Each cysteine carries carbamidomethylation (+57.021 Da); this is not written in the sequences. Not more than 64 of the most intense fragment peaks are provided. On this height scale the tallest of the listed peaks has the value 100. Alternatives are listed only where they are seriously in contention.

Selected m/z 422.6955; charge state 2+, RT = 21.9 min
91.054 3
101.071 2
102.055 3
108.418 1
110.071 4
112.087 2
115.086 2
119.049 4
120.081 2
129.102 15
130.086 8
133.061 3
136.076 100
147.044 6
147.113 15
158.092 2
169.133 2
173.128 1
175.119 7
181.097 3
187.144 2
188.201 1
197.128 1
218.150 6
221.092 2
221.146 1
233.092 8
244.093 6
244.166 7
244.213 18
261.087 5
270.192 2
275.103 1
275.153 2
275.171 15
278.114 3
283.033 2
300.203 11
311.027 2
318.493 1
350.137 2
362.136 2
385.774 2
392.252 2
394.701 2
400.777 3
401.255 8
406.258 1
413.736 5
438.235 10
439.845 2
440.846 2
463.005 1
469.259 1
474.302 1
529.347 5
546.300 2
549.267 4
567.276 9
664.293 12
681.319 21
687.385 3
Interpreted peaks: {"136.076": "immonium Y", "681.319": "y6", "129.102": "y1-H2O", "147.113": "y1", "275.171": "y3", "664.293": "y6-NH3", "438.235": "y4", "567.276": "y5", "130.086": "y1-NH3", "218.150": "y2", "244.093": "internal-NE", "261.087": "b2-NH3", "549.267": "y5-H2O", "102.055": "immonium E", "278.114": "b2", "350.137": "internal-EYG", "221.092": "internal-YG"}
Putative peptide: YNEYGAK
Est. probability: 99%
Mods: none | Calculated monoisotopic mass: 843.3763 Da | Precursor error: +0.2 ppm | Bonds covered: 6 of 6 | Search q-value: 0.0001 | From protein: Probable threonine--tRNA ligase, cytoplasmic (EHI_103730, C4LVL5) | Protein positions: 591-597 | Precursor neutral mass: 843.376 Da | Order taken from the database: none

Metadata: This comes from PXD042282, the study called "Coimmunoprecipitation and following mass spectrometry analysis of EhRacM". The material is from Entamoeba histolytica HM-1:IMSS. Conditions of this sample: strain: HM-1:IMSS; material: trophozoites; genotype: empty vector (pEhEx-HA mock); treatment: DSP crosslinking; medium: BIS medium; extract: anti-HA co-immunoprecipitation eluate. Protease: trypsin. Spectra from Orbitrap Fusion Lumos.